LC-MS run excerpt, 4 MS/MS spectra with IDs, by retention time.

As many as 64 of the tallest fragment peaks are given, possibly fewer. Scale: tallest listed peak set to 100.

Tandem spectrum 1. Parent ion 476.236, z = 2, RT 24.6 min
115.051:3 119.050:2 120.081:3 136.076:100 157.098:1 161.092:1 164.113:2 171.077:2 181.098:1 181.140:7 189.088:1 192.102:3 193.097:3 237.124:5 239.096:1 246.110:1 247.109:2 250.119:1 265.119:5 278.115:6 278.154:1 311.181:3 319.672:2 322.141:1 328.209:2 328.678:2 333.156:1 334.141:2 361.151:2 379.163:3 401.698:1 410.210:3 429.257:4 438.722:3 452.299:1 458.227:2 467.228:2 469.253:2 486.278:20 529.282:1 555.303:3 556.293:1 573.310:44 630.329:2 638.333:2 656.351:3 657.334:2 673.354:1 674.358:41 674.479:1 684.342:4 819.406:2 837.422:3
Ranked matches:
* GGYTSGTFR[Label:13C(6)], 0.99
Calculated mass: 950.4553 Da; From protein: DNA replication licensing factor MCM3 (MCM3, P25205); Protein positions: 249-257
Marked peaks:
| m/z | ion |
|---|---|
| 136.076 | imm. Y |
| 573.310 | y5 |
| 674.358 | y6 |
| 486.278 | y4 |
| 181.140 | y1 |
| 278.115 | b3 |
| 237.124 | internal YT-CO |
| 265.119 | internal YT |
| 429.257 | y3 |
| 379.163 | b4 |
| 410.210 | y7-H2O^2+ |
| 837.422 | y7 |
| 120.081 | imm. F |
| 656.351 | y6-H2O |
| 438.722 | y8-H2O^2+ |
| 115.051 | b2 |
| 555.303 | y5-H2O |
| 311.181 | y2-NH3 |
| 467.228 | p-H2O^2+ |
| 328.678 | y6-H2O^2+ |
| 247.109 | internal YT-H2O |
| 164.113 | y1-NH3 |
| 171.077 | internal TS-H2O |
| 361.151 | b4-H2O |
| 328.209 | y2 |
| 819.406 | y7-H2O |
| 657.334 | y6-NH3 |
| 469.253 | y4-NH3 |
| 322.141 | internal GYT |
| 189.088 | internal TS |
| 250.119 | a3 |
| 161.092 | internal TS-CO |
| 278.154 | y5-H2O^2+ |
| 246.110 | internal TSG |

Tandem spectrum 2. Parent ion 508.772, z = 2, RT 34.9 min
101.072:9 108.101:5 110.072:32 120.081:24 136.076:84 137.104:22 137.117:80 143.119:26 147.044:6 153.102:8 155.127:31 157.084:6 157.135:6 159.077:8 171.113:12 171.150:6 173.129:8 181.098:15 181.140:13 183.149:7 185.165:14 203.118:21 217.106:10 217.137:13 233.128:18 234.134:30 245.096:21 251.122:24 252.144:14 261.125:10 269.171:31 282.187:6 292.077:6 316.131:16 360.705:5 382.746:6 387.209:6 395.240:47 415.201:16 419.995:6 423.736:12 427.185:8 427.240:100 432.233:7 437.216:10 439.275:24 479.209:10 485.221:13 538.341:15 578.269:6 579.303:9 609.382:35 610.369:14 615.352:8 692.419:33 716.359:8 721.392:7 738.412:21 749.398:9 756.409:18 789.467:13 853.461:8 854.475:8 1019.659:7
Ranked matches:
* YPM[Oxidation]AVGLNK[Label:13C(6)15N(2)], 0.99
Calculated mass: 1015.5252 Da; From protein: Large ribosomal subunit protein eL36 (RPL36, Q9Y3U8); Protein positions: 5-13
Marked peaks:
| m/z | ion |
|---|---|
| 427.240 | y8^2+ |
| 136.076 | imm. Y |
| 137.117 | y1-H2O |
| 395.240 | y8-CH4SO^2+ |
| 609.382 | y6 |
| 692.419 | y7-CH4SO |
| 155.127 | y1 |
| 269.171 | y2 |
| 439.275 | y4 |
| 233.128 | a2 |
| 756.409 | y7 |
| 316.131 | internal PM[Oxidation]A |
| 415.201 | b4-CH4SO |
| 538.341 | y5 |
| 252.144 | y2-NH3 |
| 789.467 | y8-CH4SO |
| 261.125 | b2 |
| 853.461 | y8 |
| 578.269 | b5 |

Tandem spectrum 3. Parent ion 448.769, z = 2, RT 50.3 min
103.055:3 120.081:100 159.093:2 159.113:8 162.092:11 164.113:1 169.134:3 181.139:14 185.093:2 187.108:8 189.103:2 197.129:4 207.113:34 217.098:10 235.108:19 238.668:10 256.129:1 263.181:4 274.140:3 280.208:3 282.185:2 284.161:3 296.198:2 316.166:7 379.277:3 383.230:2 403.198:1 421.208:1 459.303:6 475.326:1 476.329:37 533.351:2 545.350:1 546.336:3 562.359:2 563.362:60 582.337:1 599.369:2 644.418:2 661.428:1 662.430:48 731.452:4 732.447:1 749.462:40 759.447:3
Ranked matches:
* FSVSPVVR[Label:13C(6)], 0.99
Calculated mass: 895.5223 Da; From protein: Elongation factor 2 (EEF2, P13639); Protein positions: 499-506
Marked peaks:
| m/z | ion |
|---|---|
| 120.081 | imm. F |
| 563.362 | y5 |
| 662.430 | y6 |
| 749.462 | y7 |
| 476.329 | y4 |
| 207.113 | a2 |
| 235.108 | b2 |
| 181.139 | y1 |
| 238.668 | y4^2+ |
| 217.098 | b2-H2O |
| 159.113 | internal SV-CO |
| 187.108 | internal SV |
| 316.166 | b3-H2O |
| 459.303 | y4-NH3 |
| 731.452 | y7-H2O |
| 263.181 | y2-NH3 |
| 197.129 | internal PV |
| 284.161 | internal VSP |
| 169.134 | internal PV-CO |
| 274.140 | internal SVS |
| 546.336 | y5-NH3 |
| 379.277 | y3 |
| 280.208 | y2 |
| 383.230 | internal VSPV |
| 282.185 | y5^2+ |
| 296.198 | internal PVV |
| 185.093 | internal SP |
| 644.418 | y6-H2O |
| 545.350 | y5-H2O |
| 164.113 | y1-NH3 |
| 421.208 | b4 |
| 403.198 | b4-H2O |
| 256.129 | internal SVS-H2O |

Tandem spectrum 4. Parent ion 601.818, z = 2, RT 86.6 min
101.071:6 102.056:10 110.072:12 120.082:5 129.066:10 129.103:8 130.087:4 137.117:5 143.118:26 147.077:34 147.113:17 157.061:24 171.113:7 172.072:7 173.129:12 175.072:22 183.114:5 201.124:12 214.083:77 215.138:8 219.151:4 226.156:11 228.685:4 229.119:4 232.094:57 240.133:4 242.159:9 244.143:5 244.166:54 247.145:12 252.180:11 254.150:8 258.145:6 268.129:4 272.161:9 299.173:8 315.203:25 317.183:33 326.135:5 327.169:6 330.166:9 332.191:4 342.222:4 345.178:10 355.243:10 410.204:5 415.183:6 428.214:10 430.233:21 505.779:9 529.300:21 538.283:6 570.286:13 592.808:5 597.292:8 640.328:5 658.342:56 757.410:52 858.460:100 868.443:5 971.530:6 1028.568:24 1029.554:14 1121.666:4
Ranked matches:
* SSGLTVEVDAPK, 0.99
Calculated mass: 1201.6190 Da; From protein: Keratin, type I cytoskeletal 18 (KRT18, P05783); Protein positions: 230-241; Termini: one end was not made by the enzyme
Marked peaks:
| m/z | ion |
|---|---|
| 858.460 | y8 |
| 214.083 | b3-H2O |
| 232.094 | b3 |
| 658.342 | y6 |
| 244.166 | y2 |
| 757.410 | y7 |
| 147.077 | a2 |
| 317.183 | a4 |
| 143.118 | internal GL-CO |
| 315.203 | y3 |
| 157.061 | b2-H2O |
| 1028.568 | y10 |
| 175.072 | b2 |
| 529.300 | y5 |
| 430.233 | y4 |
| 147.113 | y1 |
| 201.124 | internal TV |
| 173.129 | internal TV-CO |
| 226.156 | y2-H2O |
| 428.214 | b5-H2O |
| 345.178 | b4 |
| 102.056 | imm. E |
| 330.166 | internal TVE |
| 272.161 | internal GLT |
| 505.779 | y10-H2O^2+ |
| 129.103 | y1-H2O |
| 215.138 | internal LT |
| 254.150 | internal GLT-H2O |
| 171.113 | internal GL |
| 258.145 | internal SGL |
| 327.169 | b4-H2O |
| 415.183 | internal EVDA |
| 592.808 | p-H2O^2+ |
| 640.328 | y6-H2O |
| 183.114 | internal TV-H2O |
| 130.087 | y1-NH3 |
| 229.119 | internal VE |
| 240.133 | internal SGL-H2O |

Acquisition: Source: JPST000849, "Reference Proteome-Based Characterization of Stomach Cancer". Biological source: Homo sapiens. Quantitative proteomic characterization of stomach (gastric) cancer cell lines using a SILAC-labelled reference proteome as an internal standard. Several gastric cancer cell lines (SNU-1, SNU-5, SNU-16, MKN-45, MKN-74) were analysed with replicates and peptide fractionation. Experimental condition: strain: MKN-74; material: cells; health: stomach cancer; fraction: fraction 7. Enzyme: trypsin. The spectra come from Q Exactive, and fragmentation was by HCD.